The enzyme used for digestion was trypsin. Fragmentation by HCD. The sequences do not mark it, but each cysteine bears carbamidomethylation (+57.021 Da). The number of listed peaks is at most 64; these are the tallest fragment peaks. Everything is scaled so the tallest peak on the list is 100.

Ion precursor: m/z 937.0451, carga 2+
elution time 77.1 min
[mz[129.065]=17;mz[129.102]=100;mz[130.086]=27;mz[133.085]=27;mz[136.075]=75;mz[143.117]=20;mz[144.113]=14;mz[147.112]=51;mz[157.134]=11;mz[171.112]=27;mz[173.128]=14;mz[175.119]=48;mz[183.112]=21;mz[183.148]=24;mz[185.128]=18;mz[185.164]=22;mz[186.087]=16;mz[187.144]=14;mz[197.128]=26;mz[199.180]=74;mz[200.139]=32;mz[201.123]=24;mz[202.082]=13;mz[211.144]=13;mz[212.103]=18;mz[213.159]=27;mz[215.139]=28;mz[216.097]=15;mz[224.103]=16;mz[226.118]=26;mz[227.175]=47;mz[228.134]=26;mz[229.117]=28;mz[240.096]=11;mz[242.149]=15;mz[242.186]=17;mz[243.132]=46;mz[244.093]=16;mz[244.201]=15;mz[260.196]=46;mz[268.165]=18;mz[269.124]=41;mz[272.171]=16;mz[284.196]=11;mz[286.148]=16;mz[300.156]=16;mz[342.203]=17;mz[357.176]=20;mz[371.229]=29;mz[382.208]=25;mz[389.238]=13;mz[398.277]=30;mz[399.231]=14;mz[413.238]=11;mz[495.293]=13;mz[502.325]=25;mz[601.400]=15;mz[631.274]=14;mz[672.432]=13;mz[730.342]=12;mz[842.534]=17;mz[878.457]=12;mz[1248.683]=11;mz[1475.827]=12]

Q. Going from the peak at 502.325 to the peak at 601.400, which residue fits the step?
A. Between the peaks lies a gap of 99.075, matching valine (V), for which the residue mass is 99.068.

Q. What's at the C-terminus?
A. Lysine, written K.

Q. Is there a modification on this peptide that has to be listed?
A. The answer is yes: carbamylation on K3.

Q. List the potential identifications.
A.
1. LLK(+43.01)NIENYGLAVLEIK, good

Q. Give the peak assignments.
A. y1 (147.11); y2 (260.20); y3 (389.24); y4 (502.33); y5 (601.40); y6 (672.43); y8 (842.53); y11 (1248.68); y13 (1475.83); b2 (227.18); b3 (398.28); y1-18 (129.10); y1-17 (130.09); y2-18 (242.19); y3-18 (371.23); b4-17 (495.29); a2 (199.18); internal GLA (242.15); internal LAV (284.20); internal VLE (342.20); internal NIE (357.18); internal AVLE (413.24); imm(Y) (136.08)